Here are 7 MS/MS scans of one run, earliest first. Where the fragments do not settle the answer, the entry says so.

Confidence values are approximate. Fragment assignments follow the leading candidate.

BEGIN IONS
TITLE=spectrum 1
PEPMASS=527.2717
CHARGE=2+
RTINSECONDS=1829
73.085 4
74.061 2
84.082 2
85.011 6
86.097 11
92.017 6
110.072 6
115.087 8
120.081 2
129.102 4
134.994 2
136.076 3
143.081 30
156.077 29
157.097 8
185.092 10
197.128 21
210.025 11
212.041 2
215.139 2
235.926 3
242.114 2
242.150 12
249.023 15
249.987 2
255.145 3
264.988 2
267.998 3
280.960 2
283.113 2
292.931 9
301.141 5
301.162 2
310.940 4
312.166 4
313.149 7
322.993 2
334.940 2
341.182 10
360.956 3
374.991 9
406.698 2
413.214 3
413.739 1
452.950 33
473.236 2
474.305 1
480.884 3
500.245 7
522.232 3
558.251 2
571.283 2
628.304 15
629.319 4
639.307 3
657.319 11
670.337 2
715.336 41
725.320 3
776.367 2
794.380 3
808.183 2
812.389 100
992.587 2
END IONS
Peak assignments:
* 812.389 = y9
* 715.336 = y8
* 143.081 = b2
* 156.077 = y1
* 197.128 = int(VP)
* 628.304 = y7
* 242.150 = b3
* 341.182 = int(VPSG)
* 185.092 = int(PS)
* 115.087 = a2
* 157.097 = int(GV)
* 500.245 = y5
* 313.149 = int(PSGA)
* 110.072 = H immonium
* 312.166 = y3
* 129.102 = int(GV-CO)
* 413.214 = y4
* 794.380 = y9-H2O
* 255.145 = y2
* 242.114 = int(PSG)
* 74.061 = T immonium
* 406.698 = y9 2+
* 571.283 = y6
Candidate sequences:
  AAVPSGASTGVH	99%
Modified residues: none; Formula: C44H72N14O16; Bond coverage: 10 of 11; Order taken from the database: none

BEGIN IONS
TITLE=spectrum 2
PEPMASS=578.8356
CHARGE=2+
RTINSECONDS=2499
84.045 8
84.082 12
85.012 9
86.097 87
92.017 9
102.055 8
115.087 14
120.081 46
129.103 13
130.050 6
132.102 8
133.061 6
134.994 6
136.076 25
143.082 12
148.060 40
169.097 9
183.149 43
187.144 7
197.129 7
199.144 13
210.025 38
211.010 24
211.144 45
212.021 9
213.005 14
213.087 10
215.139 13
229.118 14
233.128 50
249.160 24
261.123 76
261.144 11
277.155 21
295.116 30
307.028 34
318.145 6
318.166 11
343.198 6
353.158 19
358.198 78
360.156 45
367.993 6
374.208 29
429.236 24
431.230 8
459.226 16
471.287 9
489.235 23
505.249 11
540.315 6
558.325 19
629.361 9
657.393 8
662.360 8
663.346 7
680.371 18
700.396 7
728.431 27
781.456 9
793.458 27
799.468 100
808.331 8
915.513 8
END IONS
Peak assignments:
* 799.468 = b9
* 86.097 = L/I immonium
* 358.198 = y3
* 148.060 = y1
* 728.431 = b8
* 429.236 = y4
* 558.325 = b6
* 115.087 = a2
* 84.082 = K-NH3 immonium
* 143.082 = b2
* 261.144 = y2
* 629.361 = b7
* 781.456 = b9-H2O
* 84.045 = E-H2O immonium
* 102.055 = E immonium
* 915.513 = y9
* 130.050 = y1-H2O
* 540.315 = b6-H2O
* 343.198 = int(TAVA)
Candidate sequences:
  AAVSKTAVAPIE	99%
Modified residues: none; Formula: C51H89N13O17; Bond coverage: 8 of 11; Order taken from the database: S4-T6

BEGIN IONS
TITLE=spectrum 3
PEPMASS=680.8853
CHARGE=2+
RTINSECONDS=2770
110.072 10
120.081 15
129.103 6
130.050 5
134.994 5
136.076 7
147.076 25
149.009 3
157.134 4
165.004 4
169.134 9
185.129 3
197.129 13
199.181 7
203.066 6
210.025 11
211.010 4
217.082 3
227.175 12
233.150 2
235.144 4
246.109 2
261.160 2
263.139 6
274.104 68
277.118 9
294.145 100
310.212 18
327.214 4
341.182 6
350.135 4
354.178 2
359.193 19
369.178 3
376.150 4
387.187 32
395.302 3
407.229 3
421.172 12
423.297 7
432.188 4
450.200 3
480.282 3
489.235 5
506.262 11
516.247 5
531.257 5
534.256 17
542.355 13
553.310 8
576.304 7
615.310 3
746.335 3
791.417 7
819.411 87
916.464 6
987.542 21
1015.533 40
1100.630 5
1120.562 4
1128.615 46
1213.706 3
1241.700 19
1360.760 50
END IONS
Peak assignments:
* 819.411 = b7
* 1360.760 = p
* 1128.615 = b10
* 1015.533 = b9
* 987.542 = a9
* 1241.700 = b11
* 310.212 = int(PVL)
* 542.355 = y5
* 110.072 = H immonium
* 553.310 = b5
* 791.417 = a7
* 423.297 = int(PVLL)
* 916.464 = b8
* 327.214 = b3
* 1213.706 = a11
* 233.150 = y2
Candidate sequences:
  RVAPEEHPVLLT	99%
Modified residues: none; Formula: C61H101N17O18; Bond coverage: 7 of 11; Order taken from the database: R1-A3, P4-E5, E6-H7

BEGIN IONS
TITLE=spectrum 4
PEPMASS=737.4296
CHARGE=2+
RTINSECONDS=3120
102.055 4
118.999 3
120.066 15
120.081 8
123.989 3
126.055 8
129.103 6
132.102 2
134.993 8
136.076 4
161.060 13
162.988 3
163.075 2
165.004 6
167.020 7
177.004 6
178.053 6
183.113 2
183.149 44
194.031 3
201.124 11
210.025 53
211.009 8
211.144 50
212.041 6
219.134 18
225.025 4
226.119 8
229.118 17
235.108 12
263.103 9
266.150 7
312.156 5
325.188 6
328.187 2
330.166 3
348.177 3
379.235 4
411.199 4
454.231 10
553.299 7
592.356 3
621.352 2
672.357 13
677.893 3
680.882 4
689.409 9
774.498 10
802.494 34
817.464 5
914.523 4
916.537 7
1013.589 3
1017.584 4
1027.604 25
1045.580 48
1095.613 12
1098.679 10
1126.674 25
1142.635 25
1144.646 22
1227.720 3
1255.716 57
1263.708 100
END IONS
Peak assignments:
* 1263.708 = y12
* 1255.716 = b12
* 211.144 = b2
* 183.149 = a2
* 1126.674 = b11
* 219.134 = y2
* 229.118 = int(EV)
* 120.066 = y1
* 1095.613 = y10
* 201.124 = y2-H2O
* 1098.679 = a11
* 689.409 = b7
* 226.119 = int(PQ)
* 266.150 = int(PPA)
* 325.188 = int(VPQ)
* 379.235 = b4
* 680.882 = y13 2+
* 102.055 = y1-H2O
* 348.177 = y3
* 330.166 = y3-H2O
* 1013.589 = b10
* 677.893 = b13 2+
* 1227.720 = a12
Candidate sequences:
  IPPAPRGVPQIEVT	98%
Modified residues: none; Formula: C67H112N18O19; Bond coverage: 8 of 13; Order taken from the database: P3-A4, P5-G7, V8-Q10

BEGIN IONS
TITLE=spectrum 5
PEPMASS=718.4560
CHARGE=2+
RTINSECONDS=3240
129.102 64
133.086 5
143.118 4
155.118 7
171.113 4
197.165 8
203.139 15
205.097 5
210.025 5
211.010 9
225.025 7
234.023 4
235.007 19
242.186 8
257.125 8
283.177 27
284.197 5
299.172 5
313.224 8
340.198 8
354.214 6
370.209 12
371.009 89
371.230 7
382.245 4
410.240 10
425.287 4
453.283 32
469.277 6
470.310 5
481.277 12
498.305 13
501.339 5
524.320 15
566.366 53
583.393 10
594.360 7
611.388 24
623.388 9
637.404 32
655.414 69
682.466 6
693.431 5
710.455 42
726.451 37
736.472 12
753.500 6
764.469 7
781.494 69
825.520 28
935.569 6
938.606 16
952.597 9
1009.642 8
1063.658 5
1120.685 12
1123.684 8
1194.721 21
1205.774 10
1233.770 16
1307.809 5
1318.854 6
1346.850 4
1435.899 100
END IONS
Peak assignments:
* 1435.899 = p
* 655.414 = y7
* 781.494 = b8
* 566.366 = int(PGKGIL)
* 710.455 = b7
* 726.451 = y8
* 453.283 = int(PGKGI)
* 825.520 = y9
* 283.177 = int(PGK)
* 611.388 = b6
* 1194.721 = y13
* 938.606 = y10
* 1233.770 = b13
* 203.139 = y2
* 498.305 = b5
* 1120.685 = b12
* 481.277 = b5-NH3
* 370.209 = int(IANA)
* 410.240 = b4-NH3
* 583.393 = a6
* 1205.774 = a13
* 242.186 = b2
* 340.198 = int(PGKG)
* 1123.684 = y12
* 313.224 = b3
* 1009.642 = y11
* 257.125 = int(ANA)
* 594.360 = b6-NH3
* 764.469 = b8-NH3
* 935.569 = b10
* 682.466 = a7
* 354.214 = int(APGK)
* 753.500 = a8
* 1318.854 = a14
* 1063.658 = b11
* 470.310 = a5
* 284.197 = int(AIV)
* 1307.809 = y14
* 693.431 = b7-NH3
* 501.339 = y5
* 299.172 = int(IAN)
* 143.118 = int(VA-CO)
* 1346.850 = b14
* 171.113 = int(VA)
* 382.245 = b8-H2O 2+
Candidate sequences:
  KIANAIVAPGKGILA	99%
Modified residues: none; Formula: C66H118N18O17; Bond coverage: 13 of 14; Order taken from the database: P9-G10

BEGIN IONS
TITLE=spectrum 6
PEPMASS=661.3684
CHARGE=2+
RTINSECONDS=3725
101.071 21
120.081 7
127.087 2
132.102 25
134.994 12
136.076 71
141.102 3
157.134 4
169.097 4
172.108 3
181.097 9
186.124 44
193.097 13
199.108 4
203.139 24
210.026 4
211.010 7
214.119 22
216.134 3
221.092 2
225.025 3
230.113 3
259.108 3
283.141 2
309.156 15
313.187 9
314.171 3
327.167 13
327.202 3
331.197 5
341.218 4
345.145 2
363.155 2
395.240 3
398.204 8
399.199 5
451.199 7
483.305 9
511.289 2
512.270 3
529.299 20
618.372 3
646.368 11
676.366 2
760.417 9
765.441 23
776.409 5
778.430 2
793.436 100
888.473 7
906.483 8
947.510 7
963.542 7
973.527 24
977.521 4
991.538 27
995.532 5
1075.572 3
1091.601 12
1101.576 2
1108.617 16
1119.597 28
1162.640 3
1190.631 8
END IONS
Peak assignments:
* 793.436 = b6
* 136.076 = Y immonium
* 186.124 = a2
* 1119.597 = b9
* 991.538 = b8
* 132.102 = y1
* 203.139 = y2
* 973.527 = b8-H2O
* 765.441 = a6
* 214.119 = b2
* 101.071 = Q immonium
* 529.299 = y5
* 1108.617 = y9
* 309.156 = int(PTQ-H2O)
* 327.167 = int(PTQ)
* 1091.601 = a9
* 646.368 = b5
* 483.305 = b4
* 313.187 = y3-H2O
* 181.097 = int(PT-H2O)
* 398.204 = int(PTQA)
* 1190.631 = b10
* 120.081 = F immonium
* 963.542 = a8
* 995.532 = y8
* 331.197 = y3
* 776.409 = b6-NH3
* 199.108 = int(PT)
* 977.521 = y8-H2O
* 618.372 = a5
* 230.113 = int(TQ)
* 314.171 = y3-NH3
* 512.270 = y5-NH3
* 327.202 = b3
* 1162.640 = a10
* 1101.576 = b9-H2O
* 511.289 = y5-H2O
* 676.366 = y6
Candidate sequences:
  NVIRYFPTQAL	70%
  NVLRYFPTQAL	25%
These differ only by I and L, which have the same mass.

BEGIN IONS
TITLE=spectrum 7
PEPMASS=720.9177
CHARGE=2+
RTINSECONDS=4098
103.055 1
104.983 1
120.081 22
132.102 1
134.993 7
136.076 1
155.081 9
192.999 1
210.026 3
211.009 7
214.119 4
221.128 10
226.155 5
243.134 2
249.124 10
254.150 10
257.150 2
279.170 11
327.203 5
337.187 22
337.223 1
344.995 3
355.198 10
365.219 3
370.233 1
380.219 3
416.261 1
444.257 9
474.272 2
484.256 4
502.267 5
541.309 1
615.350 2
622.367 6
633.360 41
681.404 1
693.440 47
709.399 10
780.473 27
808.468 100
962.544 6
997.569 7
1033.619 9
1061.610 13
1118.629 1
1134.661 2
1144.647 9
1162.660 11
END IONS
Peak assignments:
* 808.468 = b8
* 633.360 = y6
* 780.473 = a8
* 120.081 = F immonium
* 1061.610 = b11
* 1162.660 = b12
* 279.170 = y2
* 355.198 = int(PGVT)
* 254.150 = int(VPG)
* 249.124 = int(TF)
* 709.399 = b7
* 221.128 = int(TF-CO)
* 444.257 = b4
* 1033.619 = a11
* 1144.647 = b12-H2O
* 155.081 = int(PG)
* 997.569 = y10
* 962.544 = b10
* 502.267 = int(PGVTF)
* 380.219 = y3
* 365.219 = int(VPPA)
* 1134.661 = a12
* 615.350 = y6-H2O
* 416.261 = a4
* 132.102 = y1
* 541.309 = b5
* 681.404 = a7
Candidate sequences:
  SRTVPPAVPGVTFL	99%
Modified residues: none; Formula: C67H109N17O18; Bond coverage: 8 of 13; Order taken from the database: S1-V4, P6-A7, P9-G10

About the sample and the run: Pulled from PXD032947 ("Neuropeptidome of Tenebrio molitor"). Taxonomy: Tenebrio molitor. The samples were not digested with a protease. Measurements were performed with Q Exactive as the instrument.